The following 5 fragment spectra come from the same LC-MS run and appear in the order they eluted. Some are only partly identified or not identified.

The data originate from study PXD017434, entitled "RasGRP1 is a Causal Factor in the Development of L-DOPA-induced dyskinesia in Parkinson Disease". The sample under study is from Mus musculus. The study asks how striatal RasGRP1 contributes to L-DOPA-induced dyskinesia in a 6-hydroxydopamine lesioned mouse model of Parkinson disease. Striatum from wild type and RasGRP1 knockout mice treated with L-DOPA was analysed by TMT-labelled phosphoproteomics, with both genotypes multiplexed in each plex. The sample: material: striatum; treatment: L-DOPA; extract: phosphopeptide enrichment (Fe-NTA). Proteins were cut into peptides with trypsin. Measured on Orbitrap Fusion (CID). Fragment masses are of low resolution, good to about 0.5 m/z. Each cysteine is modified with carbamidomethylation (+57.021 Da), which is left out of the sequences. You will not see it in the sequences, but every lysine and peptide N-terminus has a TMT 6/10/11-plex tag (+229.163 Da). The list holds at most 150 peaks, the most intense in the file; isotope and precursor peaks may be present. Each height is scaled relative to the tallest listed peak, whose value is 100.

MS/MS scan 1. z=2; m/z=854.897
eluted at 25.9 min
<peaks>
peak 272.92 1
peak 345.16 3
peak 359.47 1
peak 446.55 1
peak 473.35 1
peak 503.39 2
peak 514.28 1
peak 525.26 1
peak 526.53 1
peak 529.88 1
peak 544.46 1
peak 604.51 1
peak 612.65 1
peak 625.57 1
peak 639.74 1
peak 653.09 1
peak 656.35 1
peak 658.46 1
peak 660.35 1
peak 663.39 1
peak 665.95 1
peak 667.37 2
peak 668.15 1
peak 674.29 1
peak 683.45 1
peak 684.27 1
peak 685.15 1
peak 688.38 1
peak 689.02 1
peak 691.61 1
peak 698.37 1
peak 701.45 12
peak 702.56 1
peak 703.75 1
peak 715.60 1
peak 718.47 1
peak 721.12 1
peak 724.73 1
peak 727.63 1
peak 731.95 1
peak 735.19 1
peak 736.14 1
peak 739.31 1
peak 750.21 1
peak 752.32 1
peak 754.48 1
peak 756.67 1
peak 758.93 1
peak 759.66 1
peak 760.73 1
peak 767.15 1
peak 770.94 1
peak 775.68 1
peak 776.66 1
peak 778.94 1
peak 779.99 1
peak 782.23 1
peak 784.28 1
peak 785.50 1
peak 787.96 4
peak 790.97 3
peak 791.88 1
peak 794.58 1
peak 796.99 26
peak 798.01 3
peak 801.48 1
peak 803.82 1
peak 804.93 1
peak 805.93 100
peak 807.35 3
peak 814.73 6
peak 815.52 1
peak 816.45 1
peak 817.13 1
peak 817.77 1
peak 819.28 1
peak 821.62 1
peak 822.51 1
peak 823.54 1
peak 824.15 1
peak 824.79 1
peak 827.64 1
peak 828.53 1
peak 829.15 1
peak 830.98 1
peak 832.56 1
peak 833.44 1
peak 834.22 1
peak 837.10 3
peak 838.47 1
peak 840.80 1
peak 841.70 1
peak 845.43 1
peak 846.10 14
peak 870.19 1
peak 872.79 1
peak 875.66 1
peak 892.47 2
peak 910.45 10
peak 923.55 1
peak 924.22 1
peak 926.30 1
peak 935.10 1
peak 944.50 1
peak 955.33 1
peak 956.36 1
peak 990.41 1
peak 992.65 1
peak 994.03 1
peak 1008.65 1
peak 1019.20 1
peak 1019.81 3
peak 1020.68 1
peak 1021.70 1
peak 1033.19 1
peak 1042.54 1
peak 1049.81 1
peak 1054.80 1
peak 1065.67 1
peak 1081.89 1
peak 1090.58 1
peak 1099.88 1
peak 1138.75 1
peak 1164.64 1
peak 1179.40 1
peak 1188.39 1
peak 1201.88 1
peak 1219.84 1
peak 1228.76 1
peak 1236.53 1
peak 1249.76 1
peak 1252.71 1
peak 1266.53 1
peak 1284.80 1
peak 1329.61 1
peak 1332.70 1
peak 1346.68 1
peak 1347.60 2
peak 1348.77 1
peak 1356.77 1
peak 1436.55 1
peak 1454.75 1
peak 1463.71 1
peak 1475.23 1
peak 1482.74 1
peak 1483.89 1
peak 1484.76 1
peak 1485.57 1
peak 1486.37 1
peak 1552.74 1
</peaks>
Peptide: DQGHSSS(ph)PTGSLAR (about even); alternatively DQGHSS(ph)SPTGSLAR (less likely); alternatively DQGHS(ph)SSPTGSLAR (less likely)
Same sequence; the site is what is uncertain.
Peak annotations under the best match: prec-H3PO4++ at 805.93, prec-H2O++ at 846.10, y7 at 701.45, b7-H3PO4 at 910.45, b1 at 345.16, y13-NH3 at 1347.60, b4 at 667.37, y7 13C at 702.56, y13-NH3 13C at 1348.77

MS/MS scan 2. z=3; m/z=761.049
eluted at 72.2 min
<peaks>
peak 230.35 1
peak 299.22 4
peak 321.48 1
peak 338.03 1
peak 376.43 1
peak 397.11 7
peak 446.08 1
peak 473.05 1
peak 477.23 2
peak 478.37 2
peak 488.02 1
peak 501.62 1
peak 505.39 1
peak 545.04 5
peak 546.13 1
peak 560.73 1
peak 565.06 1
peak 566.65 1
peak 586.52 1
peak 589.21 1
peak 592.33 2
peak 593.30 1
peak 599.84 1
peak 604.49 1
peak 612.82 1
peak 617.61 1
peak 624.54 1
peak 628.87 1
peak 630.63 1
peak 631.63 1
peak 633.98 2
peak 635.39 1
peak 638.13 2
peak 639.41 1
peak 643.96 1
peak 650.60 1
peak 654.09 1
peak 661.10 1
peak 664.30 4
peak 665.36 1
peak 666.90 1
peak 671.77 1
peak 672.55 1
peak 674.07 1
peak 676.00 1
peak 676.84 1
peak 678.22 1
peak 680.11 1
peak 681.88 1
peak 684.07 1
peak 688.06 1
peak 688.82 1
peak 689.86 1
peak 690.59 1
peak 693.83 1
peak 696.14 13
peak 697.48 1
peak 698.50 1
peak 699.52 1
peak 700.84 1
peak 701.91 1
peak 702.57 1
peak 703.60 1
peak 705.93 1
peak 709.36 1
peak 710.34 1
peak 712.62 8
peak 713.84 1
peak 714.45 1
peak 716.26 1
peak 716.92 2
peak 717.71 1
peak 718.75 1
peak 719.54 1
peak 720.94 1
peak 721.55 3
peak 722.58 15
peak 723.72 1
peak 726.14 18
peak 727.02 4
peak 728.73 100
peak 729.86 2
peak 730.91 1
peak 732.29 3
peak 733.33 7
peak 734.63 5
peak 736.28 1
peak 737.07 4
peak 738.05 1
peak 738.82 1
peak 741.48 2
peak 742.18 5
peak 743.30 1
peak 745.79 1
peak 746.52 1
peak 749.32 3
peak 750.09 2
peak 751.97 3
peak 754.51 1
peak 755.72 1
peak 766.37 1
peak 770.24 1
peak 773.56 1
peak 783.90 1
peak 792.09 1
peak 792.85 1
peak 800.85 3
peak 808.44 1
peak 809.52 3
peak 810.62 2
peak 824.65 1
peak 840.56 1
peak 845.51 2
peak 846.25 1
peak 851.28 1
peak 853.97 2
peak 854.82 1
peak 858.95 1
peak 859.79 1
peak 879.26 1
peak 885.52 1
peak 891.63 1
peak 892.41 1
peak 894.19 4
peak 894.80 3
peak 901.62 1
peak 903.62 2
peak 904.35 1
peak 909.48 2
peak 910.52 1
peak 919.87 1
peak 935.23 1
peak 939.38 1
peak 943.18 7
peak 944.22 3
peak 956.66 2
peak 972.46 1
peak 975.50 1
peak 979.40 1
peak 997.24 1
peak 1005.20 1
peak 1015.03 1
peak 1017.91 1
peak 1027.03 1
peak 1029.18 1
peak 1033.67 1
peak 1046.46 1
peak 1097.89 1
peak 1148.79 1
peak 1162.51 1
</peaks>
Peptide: S(ph)PAVS(ph)PSKTSEDTK (highly likely); alternatively S(ph)PAVSPS(ph)KTSEDTK (less likely)
Same sequence; the site is what is uncertain.
Molecular formula: C83[13C]12H162N19[15N]3O37P2
Peak annotations under the best match: prec-H3PO4+++ at 728.73, y9++ at 726.14, b5-H3PO4 at 733.33, b1 at 397.11, y13++ at 943.18, b4 at 664.30, y10++ at 809.52, b10-H3PO4++ at 732.29, y4 at 721.55, y2 at 477.23, y9-H2O++ at 716.92, y6 at 909.48, y7++ at 633.98, b4 13C at 665.36, y6 13C at 910.52

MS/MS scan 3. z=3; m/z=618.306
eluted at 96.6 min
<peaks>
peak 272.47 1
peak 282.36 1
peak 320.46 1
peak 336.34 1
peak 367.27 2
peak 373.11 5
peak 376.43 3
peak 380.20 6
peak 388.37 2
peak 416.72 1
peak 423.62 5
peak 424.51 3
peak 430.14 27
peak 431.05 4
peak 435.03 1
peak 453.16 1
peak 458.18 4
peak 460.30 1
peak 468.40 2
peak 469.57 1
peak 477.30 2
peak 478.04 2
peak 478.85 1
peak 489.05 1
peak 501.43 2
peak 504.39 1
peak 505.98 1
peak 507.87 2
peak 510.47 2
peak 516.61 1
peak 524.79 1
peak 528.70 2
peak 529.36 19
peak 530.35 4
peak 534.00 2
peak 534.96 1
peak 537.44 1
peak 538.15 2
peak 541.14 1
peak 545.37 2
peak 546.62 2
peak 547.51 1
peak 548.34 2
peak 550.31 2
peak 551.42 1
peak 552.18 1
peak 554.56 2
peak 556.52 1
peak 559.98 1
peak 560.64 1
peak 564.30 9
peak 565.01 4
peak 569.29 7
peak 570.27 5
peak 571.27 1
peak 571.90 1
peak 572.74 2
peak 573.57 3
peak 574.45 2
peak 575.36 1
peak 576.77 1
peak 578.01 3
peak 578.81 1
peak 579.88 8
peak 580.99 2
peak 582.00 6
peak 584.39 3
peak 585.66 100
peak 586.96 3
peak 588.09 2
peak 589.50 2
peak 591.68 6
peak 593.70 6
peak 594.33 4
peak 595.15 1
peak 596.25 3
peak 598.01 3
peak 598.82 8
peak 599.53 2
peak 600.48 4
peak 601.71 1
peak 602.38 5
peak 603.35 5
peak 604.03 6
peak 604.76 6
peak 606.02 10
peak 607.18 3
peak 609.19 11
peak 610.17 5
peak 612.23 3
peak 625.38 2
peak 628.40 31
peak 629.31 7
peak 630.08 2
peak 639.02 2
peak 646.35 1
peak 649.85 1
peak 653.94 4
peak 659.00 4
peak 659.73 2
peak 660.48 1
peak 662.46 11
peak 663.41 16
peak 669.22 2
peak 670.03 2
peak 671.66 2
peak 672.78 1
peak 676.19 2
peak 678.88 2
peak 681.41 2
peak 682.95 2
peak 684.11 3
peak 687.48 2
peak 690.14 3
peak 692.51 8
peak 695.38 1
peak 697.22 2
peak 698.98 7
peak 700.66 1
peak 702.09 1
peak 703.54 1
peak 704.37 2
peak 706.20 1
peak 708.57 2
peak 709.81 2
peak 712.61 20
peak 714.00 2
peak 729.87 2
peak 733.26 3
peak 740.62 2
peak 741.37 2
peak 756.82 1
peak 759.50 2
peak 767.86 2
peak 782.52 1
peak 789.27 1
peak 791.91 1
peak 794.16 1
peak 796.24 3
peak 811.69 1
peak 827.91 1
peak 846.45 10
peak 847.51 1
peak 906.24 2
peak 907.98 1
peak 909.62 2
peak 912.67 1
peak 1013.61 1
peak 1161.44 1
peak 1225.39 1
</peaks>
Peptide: TPTVPDS(ph)PGYVGPTR (highly likely)
Molecular formula: C76[13C]4H127N19[15N]O28P
Peak annotations: prec-H3PO4+++ at 585.66, b4 at 628.40, y4 at 430.14, b11++ at 712.61, y5 or b3 at 529.36, y8 at 846.45, y11-H3PO4++ at 564.30, b4 13C at 629.31, y4 13C at 431.05, y8 13C at 847.51

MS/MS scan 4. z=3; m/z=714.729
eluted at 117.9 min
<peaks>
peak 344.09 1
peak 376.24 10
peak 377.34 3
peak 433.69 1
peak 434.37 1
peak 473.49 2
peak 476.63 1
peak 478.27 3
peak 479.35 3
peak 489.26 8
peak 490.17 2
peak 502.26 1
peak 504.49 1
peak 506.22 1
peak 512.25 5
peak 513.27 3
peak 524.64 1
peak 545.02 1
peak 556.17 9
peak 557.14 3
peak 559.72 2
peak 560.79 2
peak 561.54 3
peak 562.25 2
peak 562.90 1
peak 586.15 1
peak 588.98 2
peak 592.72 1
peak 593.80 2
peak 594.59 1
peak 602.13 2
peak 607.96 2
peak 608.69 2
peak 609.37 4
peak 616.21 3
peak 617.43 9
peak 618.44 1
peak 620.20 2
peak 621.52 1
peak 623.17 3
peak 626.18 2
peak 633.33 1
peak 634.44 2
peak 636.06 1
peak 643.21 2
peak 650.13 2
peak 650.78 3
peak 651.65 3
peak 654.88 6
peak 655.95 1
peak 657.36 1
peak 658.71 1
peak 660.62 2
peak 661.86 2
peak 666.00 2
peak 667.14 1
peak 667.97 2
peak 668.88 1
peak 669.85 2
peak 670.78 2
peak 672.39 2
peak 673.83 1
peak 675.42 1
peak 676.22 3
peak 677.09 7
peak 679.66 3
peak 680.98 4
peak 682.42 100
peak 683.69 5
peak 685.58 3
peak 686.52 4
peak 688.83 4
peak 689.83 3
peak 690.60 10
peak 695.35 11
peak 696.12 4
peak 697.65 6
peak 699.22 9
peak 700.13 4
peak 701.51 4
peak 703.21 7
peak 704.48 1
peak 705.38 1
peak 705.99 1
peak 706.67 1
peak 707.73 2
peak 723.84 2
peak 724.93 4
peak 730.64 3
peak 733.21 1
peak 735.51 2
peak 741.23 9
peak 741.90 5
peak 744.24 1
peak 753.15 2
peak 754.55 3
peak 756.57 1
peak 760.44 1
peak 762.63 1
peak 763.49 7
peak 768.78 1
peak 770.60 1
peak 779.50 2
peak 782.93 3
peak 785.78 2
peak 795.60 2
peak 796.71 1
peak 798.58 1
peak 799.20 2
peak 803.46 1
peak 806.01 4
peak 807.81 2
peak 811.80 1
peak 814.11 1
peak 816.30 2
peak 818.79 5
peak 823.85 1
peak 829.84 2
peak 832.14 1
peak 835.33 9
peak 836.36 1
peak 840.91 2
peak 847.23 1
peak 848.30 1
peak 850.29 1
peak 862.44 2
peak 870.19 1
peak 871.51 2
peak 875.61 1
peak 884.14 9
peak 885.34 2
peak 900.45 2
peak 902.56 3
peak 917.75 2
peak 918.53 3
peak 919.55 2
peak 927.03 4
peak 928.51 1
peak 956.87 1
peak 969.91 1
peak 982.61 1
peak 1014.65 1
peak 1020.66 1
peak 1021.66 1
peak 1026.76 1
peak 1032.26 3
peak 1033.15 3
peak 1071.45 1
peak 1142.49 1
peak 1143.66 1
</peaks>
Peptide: NPAPPVGSAS(ph)PQLQIK (highly likely); alternatively NPAPPVGS(ph)ASPQLQIK (less likely)
Same sequence; the site is what is uncertain.
Molecular formula: C87[13C]8H159N22[15N]2O29P
Peak annotations under the best match: prec-H3PO4+++ at 682.42, y1 at 376.24, y3 at 617.43, b15++ at 884.14, b15-H3PO4++ at 835.33, y2 at 489.26, b3 at 512.25, b4 at 609.37, y1 13C at 377.34, y2 13C at 490.17, y3 13C at 618.44

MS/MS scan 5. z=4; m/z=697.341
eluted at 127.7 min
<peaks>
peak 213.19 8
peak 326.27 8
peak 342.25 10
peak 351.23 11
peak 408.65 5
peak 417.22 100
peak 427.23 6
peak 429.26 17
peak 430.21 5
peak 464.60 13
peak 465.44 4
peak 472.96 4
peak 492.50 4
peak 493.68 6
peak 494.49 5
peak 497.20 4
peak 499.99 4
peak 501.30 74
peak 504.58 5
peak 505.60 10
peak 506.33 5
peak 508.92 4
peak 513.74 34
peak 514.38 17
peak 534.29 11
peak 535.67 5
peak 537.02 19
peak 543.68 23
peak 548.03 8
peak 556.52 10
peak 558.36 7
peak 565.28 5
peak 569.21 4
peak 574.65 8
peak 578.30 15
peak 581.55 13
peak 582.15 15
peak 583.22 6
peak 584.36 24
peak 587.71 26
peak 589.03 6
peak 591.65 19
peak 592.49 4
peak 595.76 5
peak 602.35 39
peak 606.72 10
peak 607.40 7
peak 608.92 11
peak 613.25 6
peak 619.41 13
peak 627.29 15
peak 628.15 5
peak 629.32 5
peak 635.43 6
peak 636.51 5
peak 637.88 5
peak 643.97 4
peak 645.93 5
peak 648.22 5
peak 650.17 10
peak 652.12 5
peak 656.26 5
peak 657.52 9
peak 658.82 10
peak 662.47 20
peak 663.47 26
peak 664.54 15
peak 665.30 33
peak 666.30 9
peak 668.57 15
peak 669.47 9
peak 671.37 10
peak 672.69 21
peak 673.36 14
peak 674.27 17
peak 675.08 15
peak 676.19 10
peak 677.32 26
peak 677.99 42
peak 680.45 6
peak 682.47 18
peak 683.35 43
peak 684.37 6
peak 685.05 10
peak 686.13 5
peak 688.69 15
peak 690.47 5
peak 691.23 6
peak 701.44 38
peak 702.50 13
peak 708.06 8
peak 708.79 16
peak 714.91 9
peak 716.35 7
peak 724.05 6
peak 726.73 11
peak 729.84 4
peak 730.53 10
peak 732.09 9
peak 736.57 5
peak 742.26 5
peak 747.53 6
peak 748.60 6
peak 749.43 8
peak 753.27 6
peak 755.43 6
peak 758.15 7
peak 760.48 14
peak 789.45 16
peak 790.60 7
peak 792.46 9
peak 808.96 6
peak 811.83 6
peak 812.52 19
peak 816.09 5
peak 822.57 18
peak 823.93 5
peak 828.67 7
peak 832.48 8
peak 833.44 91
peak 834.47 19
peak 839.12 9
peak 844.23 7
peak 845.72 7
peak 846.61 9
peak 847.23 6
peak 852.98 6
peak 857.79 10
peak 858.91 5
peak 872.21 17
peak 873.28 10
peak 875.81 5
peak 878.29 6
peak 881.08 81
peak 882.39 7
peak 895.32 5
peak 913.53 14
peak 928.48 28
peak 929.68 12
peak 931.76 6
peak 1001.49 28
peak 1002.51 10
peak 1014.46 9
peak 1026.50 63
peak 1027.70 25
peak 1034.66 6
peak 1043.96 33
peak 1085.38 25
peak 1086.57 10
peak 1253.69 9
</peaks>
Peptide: AAETVPDLPS(ph)PPTEAPAPASNTSTR (more likely than not); alternatively AAETVPDLPSPPT(ph)EAPAPASNTSTR (less likely)
Same sequence; the site is what is uncertain.
Peak annotations under the best match: y8++ at 417.22, y8 at 833.44, y17++ at 881.08, b3 at 501.30, b5-H2O at 683.35, b4 at 602.35, b5 at 701.44, y20++ at 1043.96, y6 at 665.30, y10 at 1001.49, b17-H3PO4++ or y18-H2O++ at 928.48, b4-H2O at 584.36, y8 13C at 834.47, y11++ at 537.02, y5 at 578.30, b7 at 913.53, b5 13C at 702.50, y10 13C at 1002.51, y6 13C at 666.30, y16++ at 832.48, b5-H2O 13C at 684.37, b14-H3PO4++ at 808.96